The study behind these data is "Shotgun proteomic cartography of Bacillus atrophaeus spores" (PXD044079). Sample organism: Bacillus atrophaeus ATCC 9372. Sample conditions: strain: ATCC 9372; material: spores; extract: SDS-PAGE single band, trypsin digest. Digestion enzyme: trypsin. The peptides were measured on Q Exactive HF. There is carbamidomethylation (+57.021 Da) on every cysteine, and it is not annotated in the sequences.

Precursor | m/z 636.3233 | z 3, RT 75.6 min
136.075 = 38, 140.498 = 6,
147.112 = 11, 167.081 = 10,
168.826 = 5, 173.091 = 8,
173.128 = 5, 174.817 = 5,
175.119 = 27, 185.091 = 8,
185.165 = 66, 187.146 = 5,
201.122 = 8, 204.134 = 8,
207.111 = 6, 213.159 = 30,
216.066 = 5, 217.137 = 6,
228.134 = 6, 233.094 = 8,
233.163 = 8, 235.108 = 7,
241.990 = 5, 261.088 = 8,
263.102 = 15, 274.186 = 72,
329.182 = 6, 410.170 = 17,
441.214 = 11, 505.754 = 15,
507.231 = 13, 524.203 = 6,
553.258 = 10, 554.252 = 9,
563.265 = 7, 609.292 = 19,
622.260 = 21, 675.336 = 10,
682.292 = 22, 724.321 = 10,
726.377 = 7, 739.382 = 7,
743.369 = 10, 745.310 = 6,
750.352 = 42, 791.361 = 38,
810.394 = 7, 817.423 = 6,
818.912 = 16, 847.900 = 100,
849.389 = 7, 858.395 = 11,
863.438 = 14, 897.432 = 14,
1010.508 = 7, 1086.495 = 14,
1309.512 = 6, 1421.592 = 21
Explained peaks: y1 +R = 175.119, y2 +V = 274.186, y5 +GYD = 609.292, y6 +D = 724.321, y14++ = 791.361, y15++ +I = 847.900, y16++ +V = 897.432, b2 +IV = 213.159, b16-NH3++ = 858.395, a2 = 185.165, int AT = 173.091, imm. Y = 136.075
Potential peptides:
  IVIGATREDDIDGYDVR [0.90]
Modifications: none | Share of listed intensity explained: 48% | Cleavages seen: 7 of 16 | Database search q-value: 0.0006 | Taxon: Bacillus atrophaeus | Measured neutral mass: 1905.948 Da